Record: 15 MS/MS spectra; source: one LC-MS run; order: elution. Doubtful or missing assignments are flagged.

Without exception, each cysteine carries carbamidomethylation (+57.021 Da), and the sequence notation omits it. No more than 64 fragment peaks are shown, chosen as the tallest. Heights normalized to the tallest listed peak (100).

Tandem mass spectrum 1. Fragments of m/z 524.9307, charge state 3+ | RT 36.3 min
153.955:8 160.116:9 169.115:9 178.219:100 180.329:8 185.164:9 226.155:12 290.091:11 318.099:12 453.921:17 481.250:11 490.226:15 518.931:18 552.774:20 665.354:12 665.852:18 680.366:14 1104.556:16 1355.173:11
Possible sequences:
* QDPKPK(gg)FQEGER	fairly confident, 90%
Modifications: a diglycine remnant of ubiquitin on K6
Calculated mass: 1571.7692 Da
Bond coverage: 3 of 11
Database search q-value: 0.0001
Neutral mass: 1571.770 Da
Annotated peaks: 490.226 -> y4; 518.931 -> prec-H2O³⁺; 552.774 -> y8²⁺; 665.354 -> y10²⁺; 665.852 -> y10²⁺ 13C; 1104.556 -> y8

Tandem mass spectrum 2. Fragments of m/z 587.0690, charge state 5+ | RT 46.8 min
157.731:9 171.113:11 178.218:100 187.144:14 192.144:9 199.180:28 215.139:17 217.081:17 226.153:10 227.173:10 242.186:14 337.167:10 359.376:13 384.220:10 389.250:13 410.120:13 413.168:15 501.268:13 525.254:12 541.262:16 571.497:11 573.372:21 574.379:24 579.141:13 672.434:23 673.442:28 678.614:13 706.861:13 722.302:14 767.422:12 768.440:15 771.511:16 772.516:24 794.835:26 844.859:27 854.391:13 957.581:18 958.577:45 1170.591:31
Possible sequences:
* LLKPGEEPSEYTDEEDTKDHNK(gg)QD	doubtful, 30%
* LLKPGEEPSEYTDEEDTK(gg)DHNKQD	doubtful, 25%
The peaks do not settle the modification site.
Neutral mass: 2930.309 Da
Annotated peaks, taking the likeliest candidate: 199.180 -> a2; 227.173 -> b2; 384.220 -> b7²⁺; 541.262 -> y8-H2O²⁺; 722.302 -> y17³⁺; 767.422 -> b7; 844.859 -> y13²⁺

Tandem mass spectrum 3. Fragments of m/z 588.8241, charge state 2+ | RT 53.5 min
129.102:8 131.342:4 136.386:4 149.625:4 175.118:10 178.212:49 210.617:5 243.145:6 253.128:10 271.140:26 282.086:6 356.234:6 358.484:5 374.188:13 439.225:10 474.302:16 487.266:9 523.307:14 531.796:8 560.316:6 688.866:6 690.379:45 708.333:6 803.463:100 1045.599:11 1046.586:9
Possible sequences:
* MK(gg)LTDSVLR	confident, 99%
Modifications: a diglycine remnant of ubiquitin on K2
Calculated mass: 1175.6332 Da
Bond coverage: 5 of 8
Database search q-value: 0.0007
Neutral mass: 1175.634 Da
Annotated peaks: 175.118 -> y1; 374.188 -> b2; 474.302 -> y4; 487.266 -> b3; 523.307 -> y8²⁺; 690.379 -> y6; 803.463 -> y7; 1045.599 -> y8

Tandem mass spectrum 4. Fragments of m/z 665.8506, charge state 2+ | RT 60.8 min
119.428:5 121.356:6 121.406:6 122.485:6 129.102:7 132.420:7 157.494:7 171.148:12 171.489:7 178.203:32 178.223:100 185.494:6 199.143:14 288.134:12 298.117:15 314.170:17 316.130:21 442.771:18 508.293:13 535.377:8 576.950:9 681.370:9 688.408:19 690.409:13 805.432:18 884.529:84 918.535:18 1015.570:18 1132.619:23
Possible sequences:
* EWMPVTK(gg)LGR	fairly confident, 90%
Modifications: a diglycine remnant of ubiquitin on K7
Calculated mass: 1329.6863 Da
Bond coverage: 3 of 9
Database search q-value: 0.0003
Neutral mass: 1329.687 Da
Annotated peaks: 288.134 -> a2; 298.117 -> b2-H2O; 316.130 -> b2; 442.771 -> y7²⁺; 508.293 -> y8²⁺; 688.408 -> y5; 884.529 -> y7; 1015.570 -> y8

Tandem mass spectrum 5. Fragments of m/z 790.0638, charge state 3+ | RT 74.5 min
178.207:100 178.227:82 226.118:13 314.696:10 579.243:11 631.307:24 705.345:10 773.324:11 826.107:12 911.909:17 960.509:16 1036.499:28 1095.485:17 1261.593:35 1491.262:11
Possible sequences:
* IGSFTIQNVFPQSDGDSSK(gg)VK	tentative, 55%
Neutral mass: 2367.170 Da
Annotated peaks: 631.307 -> y11²⁺; 960.509 -> b9; 1036.499 -> y9; 1261.593 -> y11

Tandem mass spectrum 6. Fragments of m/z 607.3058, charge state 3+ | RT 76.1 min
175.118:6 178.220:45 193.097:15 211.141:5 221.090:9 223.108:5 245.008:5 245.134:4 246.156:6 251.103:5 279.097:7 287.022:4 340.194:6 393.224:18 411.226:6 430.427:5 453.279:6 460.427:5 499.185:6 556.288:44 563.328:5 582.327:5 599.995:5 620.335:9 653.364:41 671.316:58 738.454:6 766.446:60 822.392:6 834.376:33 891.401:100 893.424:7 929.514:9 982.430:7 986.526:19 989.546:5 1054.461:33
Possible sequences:
* K(gg)PLEALYGYDYFAR	confident, 99%
Modifications: a diglycine remnant of ubiquitin on K1
Calculated mass: 1818.8941 Da
Bond coverage: 12 of 13
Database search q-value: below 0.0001
Neutral mass: 1818.896 Da
Annotated peaks: 175.118 -> y1; 193.097 -> internal YG-CO; 221.090 -> internal YG; 246.156 -> y2; 251.103 -> internal YD-CO; 279.097 -> internal YD; 340.194 -> b2; 393.224 -> y3; 411.226 -> internal PLEA; 453.279 -> b3; 499.185 -> internal YGYD; 556.288 -> y4; 582.327 -> b4; 653.364 -> b5; 671.316 -> y5; 738.454 -> a6; 766.446 -> b6; 834.376 -> y6; 891.401 -> y7; 929.514 -> b7; 986.526 -> b8; 1054.461 -> y8

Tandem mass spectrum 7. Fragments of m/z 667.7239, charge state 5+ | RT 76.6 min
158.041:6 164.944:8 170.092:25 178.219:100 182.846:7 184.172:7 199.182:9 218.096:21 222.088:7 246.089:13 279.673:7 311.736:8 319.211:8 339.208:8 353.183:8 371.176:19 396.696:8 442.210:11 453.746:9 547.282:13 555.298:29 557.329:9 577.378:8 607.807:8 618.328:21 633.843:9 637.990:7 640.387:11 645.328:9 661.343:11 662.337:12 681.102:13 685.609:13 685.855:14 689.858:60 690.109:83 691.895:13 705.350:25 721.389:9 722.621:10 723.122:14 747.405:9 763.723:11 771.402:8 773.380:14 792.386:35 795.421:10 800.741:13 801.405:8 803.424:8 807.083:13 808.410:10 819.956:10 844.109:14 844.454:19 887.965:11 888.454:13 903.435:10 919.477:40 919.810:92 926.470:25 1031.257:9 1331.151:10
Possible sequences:
* NMDSMPELQK(gg)LQQLKDETGELSSADEKR	leaning, 65%
* NMDSMPELQKLQQLK(gg)DETGELSSADEKR	doubtful, 25%
The peaks do not settle the modification site.
Neutral mass: 3333.583 Da
Annotated peaks, taking the likeliest candidate: 218.096 -> a2; 246.089 -> b2; 353.183 -> y6²⁺; 396.696 -> y7²⁺; 547.282 -> y4; 618.328 -> y5; 645.328 -> y17³⁺; 705.350 -> y6; 763.723 -> y19³⁺; 792.386 -> y7; 844.109 -> y21³⁺; 888.454 -> y8-NH3; 903.435 -> y16²⁺; 919.477 -> y23³⁺; 919.810 -> y23³⁺ 13C

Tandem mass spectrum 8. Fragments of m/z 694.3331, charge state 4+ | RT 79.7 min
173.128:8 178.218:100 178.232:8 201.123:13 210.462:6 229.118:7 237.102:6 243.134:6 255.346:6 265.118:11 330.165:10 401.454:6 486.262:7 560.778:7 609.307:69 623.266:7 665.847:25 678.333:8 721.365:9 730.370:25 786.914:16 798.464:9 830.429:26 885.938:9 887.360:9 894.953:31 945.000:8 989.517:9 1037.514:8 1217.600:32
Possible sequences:
* EYFGGFGEVESIELPMDNKTNK(gg)R	tentative, 55%
* EYFGGFGEVESIELPMDNK(gg)TNKR	doubtful, 35%
The peaks do not settle the modification site.
Neutral mass: 2773.303 Da
Annotated peaks, taking the likeliest candidate: 173.128 -> internal SI-CO; 201.123 -> internal SI; 229.118 -> internal EV; 243.134 -> internal IE; 265.118 -> a2; 330.165 -> internal ESI; 486.262 -> y7-H2O²⁺; 560.778 -> y8²⁺; 609.307 -> y9²⁺; 665.847 -> y10²⁺; 721.365 -> y11-H2O²⁺; 730.370 -> y11²⁺; 786.914 -> y12²⁺; 830.429 -> y13²⁺; 885.938 -> y14-H2O²⁺; 887.360 -> b8; 894.953 -> y14²⁺; 989.517 -> y7; 1037.514 -> y17²⁺; 1217.600 -> y9

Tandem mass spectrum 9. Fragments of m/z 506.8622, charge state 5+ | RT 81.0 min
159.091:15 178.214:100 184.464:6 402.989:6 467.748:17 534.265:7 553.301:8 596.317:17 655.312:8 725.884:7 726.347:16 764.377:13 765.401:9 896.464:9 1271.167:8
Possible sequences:
* MAHLAMAVAWGTVSGIAVDTHVHR	fairly confident, 90%
Modifications: none
Calculated mass: 2529.2733 Da
Bond coverage: 6 of 23
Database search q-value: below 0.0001
Neutral mass: 2529.275 Da
Annotated peaks: 159.091 -> imm W; 467.748 -> y8²⁺; 596.317 -> y11²⁺; 655.312 -> b6; 726.347 -> b7; 764.377 -> y6; 896.464 -> b9

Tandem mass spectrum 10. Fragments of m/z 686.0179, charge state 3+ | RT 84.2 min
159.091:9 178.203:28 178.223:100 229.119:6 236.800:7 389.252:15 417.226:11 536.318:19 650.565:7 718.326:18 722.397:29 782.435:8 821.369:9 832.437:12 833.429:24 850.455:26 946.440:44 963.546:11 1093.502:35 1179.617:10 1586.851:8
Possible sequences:
* GRFQDNLDFIQWFK(gg)K	confident, 98%
Modifications: a diglycine remnant of ubiquitin on K14
Calculated mass: 2055.0326 Da
Bond coverage: 7 of 14
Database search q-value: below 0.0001
Neutral mass: 2055.032 Da
Annotated peaks: 159.091 -> imm W; 229.119 -> internal LD; 389.252 -> y2; 536.318 -> y3; 718.326 -> b6; 722.397 -> y4; 833.429 -> y5-NH3; 850.455 -> y5; 946.440 -> b8; 963.546 -> y6; 1093.502 -> b9

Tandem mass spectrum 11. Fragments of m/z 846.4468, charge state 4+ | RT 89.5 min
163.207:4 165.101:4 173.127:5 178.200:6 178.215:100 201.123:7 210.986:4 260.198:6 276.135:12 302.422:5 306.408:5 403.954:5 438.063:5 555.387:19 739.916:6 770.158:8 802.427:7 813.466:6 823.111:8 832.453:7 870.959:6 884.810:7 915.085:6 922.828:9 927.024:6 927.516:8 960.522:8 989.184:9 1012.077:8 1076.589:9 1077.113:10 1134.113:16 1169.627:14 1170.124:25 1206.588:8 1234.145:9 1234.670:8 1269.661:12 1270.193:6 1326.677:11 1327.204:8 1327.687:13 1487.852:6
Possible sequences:
* AAFQSLLDAQADEAVLDHPDLK(gg)HIDPVVLK	fairly confident, 90%
Modifications: a diglycine remnant of ubiquitin on K22
Calculated mass: 3381.7569 Da
Bond coverage: 10 of 29
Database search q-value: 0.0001
Neutral mass: 3381.758 Da
Annotated peaks: 260.198 -> y2; 555.387 -> y5; 884.810 -> y23³⁺; 927.024 -> y15²⁺; 989.184 -> y26³⁺; 1012.077 -> y17²⁺; 1076.589 -> y18²⁺; 1134.113 -> y19²⁺; 1169.627 -> y20²⁺; 1170.124 -> y20²⁺ 13C; 1326.677 -> y23²⁺; 1487.852 -> y12

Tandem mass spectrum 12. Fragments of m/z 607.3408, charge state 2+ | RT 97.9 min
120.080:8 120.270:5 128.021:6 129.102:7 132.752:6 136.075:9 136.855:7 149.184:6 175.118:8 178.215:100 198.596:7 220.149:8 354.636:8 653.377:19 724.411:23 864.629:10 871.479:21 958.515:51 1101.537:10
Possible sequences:
* AALSFAFAFLR	confident, 99%
Modifications: none
Calculated mass: 1212.6655 Da
Bond coverage: 5 of 10
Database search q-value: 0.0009
Neutral mass: 1212.667 Da
Annotated peaks: 120.080 -> imm F; 175.118 -> y1; 653.377 -> y5; 724.411 -> y6; 871.479 -> y7; 958.515 -> y8

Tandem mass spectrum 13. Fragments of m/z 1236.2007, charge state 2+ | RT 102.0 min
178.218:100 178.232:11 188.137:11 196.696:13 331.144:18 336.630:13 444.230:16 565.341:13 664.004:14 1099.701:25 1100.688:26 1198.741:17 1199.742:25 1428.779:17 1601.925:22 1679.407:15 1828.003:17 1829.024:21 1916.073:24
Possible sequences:
* IGCLLSGGLDSSLVAATLLK(gg)QLK	tentative, 55%
Neutral mass: 2470.387 Da
Annotated peaks: 331.144 -> b3; 444.230 -> b4; 1099.701 -> y9; 1198.741 -> y10; 1199.742 -> y10 13C

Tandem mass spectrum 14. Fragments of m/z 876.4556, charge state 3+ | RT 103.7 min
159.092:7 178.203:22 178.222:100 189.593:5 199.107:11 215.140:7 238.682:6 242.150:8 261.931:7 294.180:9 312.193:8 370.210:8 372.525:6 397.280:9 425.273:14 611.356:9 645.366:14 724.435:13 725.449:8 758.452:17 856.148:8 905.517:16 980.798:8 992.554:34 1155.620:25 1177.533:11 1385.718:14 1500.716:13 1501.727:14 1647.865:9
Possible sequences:
* VLCLWRRNGSETQLNK(gg)FYTK	tentative, 40%
* VLCLWRRNGSETQLNKFYTK(gg)	doubtful, 20%
The peaks do not settle the modification site.
Neutral mass: 2626.345 Da
Annotated peaks, taking the likeliest candidate: 159.092 -> imm W; 1155.620 -> b9; 1385.718 -> y10

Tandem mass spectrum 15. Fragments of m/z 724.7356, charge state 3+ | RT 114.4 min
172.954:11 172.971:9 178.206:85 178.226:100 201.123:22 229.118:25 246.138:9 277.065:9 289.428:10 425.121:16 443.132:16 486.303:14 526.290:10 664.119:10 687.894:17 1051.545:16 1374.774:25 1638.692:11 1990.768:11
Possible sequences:
* DLLDDILPLLYQETK(gg)IR	tentative, 60%
Neutral mass: 2171.185 Da
Annotated peaks: 201.123 -> a2; 229.118 -> b2; 526.290 -> y7²⁺; 687.894 -> y10²⁺; 1051.545 -> y7; 1374.774 -> y10

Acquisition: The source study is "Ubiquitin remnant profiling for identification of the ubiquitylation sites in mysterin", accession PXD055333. Species of origin: Homo sapiens. Sample details: strain: HEK293T; material: cells; genotype: mysterin RING finger mutant (H4014N) overexpression; extract: K-ε-GG ubiquitin remnant peptide enrichment. Proteins were proteolysed with trypsin. Instrument = Orbitrap Fusion Lumos; fragmentation = HCD.